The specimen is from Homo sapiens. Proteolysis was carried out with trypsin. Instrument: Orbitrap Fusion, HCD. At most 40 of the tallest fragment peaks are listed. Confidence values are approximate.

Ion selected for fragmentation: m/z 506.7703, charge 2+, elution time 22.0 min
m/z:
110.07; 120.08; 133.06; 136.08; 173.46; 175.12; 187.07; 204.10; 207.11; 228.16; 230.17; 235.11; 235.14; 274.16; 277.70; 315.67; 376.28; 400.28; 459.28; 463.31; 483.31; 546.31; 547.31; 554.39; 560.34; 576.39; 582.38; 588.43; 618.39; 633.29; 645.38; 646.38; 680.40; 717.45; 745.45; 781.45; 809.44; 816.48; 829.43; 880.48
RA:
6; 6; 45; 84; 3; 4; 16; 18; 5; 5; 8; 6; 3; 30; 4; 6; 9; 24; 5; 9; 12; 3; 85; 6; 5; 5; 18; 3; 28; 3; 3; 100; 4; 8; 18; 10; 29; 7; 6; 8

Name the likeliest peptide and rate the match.
[TMT6plex]-GLM[Oxidation]VYAN (secure)

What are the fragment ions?
133.06: y1 | 136.08: Y immonium | 187.07: y2-17 | 204.10: y2 | 207.11: internal YA-28 | 230.17: whole tag | 235.11: internal YA | 400.28: b2 | 483.31: b3-64 | 547.31: b3 | 582.38: b4-64 | 618.39: a4 | 646.38: b4 | 745.45: b5-64 | 781.45: a5 | 809.44: b5 | 816.48: b6-64 | 880.48: b6